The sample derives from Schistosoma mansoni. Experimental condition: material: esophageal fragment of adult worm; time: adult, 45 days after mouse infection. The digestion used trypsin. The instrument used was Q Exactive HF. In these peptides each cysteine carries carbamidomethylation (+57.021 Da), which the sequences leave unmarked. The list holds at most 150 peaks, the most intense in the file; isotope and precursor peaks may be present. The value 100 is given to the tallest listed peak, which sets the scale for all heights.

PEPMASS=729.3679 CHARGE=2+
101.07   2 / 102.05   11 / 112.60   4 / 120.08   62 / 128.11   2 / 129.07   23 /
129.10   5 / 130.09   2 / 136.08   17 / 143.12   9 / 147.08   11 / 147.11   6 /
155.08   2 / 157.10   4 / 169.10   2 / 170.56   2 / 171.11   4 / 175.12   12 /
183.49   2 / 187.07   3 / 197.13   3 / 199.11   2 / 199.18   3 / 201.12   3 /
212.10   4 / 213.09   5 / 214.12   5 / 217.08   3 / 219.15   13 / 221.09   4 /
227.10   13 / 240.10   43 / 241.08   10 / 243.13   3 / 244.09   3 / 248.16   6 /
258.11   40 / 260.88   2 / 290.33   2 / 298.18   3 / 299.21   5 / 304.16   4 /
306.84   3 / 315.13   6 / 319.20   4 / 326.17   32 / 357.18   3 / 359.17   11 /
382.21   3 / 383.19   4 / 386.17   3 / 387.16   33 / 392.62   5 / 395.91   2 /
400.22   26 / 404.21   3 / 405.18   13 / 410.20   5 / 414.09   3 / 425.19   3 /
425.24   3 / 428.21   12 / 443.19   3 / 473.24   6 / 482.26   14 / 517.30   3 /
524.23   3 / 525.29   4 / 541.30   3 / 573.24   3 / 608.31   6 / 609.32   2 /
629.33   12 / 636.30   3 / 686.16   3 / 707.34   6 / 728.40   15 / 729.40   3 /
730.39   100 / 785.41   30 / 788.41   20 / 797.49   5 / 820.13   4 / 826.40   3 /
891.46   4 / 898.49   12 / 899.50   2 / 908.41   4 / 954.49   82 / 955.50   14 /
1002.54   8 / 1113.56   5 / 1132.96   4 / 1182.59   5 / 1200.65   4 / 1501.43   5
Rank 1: EQFVPEVFYATK
Confidence: 99%
Backbone bonds with an ion: 8 of 11; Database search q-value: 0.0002; Species: Schistosoma mansoni; Order not fixed by the main ion series: E1-Q2, P5-V7
Ion assignments: y8+ at 954.49, imm(F) at 120.08, b2-H2O+ at 240.10, b2+ at 258.11, b3-H2O+ at 387.16, int. VPE at 326.17, imm(Y) at 136.08, y4+ at 482.26, y8+ isotope at 955.50, int. PE at 227.10, b3+ at 405.18, y5+ at 629.33, a1+ at 102.05, b2-NH3+ at 241.08, y1+ at 147.11, int. FVPE at 473.24, y2+ at 248.16, int. PEVFYA at 707.34, y1-H2O+ at 129.10, y3+ at 319.20, int. VP at 197.13, int. PEVFY at 636.30, int. VPEV at 425.24, int. PE-CO at 199.11, y1-NH3+ at 130.09, imm(Q) at 101.07
Probable second peptide in the scan: VGGIETIGDVLQEK [z=2] - b2+ at 157.10, b3+ at 214.12, y3+ at 404.21, y4+ at 517.30, y7+ at 788.41, y9+ at 1002.54